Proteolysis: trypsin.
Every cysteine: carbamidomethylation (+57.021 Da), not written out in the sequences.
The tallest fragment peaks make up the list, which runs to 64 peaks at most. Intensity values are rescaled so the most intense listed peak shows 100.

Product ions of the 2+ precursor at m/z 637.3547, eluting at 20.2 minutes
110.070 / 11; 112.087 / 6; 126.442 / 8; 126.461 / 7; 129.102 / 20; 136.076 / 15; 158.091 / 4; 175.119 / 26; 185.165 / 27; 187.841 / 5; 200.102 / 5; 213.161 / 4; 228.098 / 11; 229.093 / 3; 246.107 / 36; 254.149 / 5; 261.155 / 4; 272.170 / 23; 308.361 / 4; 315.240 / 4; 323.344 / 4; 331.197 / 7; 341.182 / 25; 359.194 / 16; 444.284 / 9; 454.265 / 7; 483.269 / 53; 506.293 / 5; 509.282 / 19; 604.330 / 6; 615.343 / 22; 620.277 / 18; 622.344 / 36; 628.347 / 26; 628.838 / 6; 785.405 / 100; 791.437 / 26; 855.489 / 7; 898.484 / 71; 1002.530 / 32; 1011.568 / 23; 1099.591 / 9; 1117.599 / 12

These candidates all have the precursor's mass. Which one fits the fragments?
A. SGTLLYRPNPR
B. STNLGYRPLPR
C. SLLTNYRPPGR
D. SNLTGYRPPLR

Selected: A, SGTLLYRPNPR.

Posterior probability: 0.99
Interpreted peaks: y1+ (175.119) | y2+ (272.170) | y4+ (483.269) | b3+ (246.107) | b4+ (359.194) | b7+ (791.437) | b9+ (1002.530) | b10+ (1099.591) | y1-NH3+ (158.091) | y5-NH3+ (622.344) | y6-NH3+ (785.405) | y7-NH3+ (898.484) | y8-NH3+ (1011.568) | y8-NH3++ (506.293) | b3-H2O+ (228.098) | b4-H2O+ (341.182) | b5-H2O+ (454.265) | a4+ (331.197) | prec-H2O++ (628.347) | prec-NH3++ (628.838) | imm R-NH3 (112.087) | imm Y (136.076)